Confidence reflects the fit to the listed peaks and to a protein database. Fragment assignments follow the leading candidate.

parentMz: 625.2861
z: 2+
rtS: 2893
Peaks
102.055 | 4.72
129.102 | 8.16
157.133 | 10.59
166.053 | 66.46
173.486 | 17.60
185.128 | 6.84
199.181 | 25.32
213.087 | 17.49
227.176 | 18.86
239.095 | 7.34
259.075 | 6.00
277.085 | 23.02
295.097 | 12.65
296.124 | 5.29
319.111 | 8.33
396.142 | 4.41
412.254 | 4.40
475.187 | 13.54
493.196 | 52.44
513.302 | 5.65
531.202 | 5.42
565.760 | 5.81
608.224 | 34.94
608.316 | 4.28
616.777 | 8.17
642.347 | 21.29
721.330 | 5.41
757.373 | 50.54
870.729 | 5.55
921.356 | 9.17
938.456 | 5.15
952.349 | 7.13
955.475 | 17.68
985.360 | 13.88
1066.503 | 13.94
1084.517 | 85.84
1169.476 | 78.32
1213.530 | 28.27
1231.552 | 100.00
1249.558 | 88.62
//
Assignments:
- y1, 166.053
- y2, 295.097
- y3, 396.142
- y4, 493.196
- y5, 608.224
- y8, 952.349
- b2, 227.176
- b4, 412.254
- b5, 513.302
- b6, 642.347
- b7, 757.373
- b9, 955.475
- b10, 1084.517
- y2-H2O, 277.085
- y4-H2O, 475.187
- b10-H2O, 1066.503
- a2, 199.181
- parent-NH3++, 616.777
- parent, 1249.558
- LA-CO internal, 157.133
- LA internal, 185.128
- DP internal, 213.087
- Imm-E, 102.055
Best hit: LLANTEDPTEM(+15.99) (prob. 99%)
Molecular formula: C51H84N12O22S | Precursor error: +2.6 ppm | Share of listed intensity explained: 65% | Cleavages seen: 9 of 10 | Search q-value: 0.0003 | From protein: Protein FAM174C (FAM174C, Q9BVV8) | Order not shown by the fragments: none

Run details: Sample organism: Homo sapiens. The sample: run type: fraction series; strain: SK-N-MC expressing HLA-A*02:01; material: cells; health: Ewing sarcoma; treatment: untreated; extract: HLA class I peptides (bb7.2 immunoprecipitation); fraction: 6. Keep in mind that nobody digested this sample with a protease before measuring it. Measured on Orbitrap Fusion.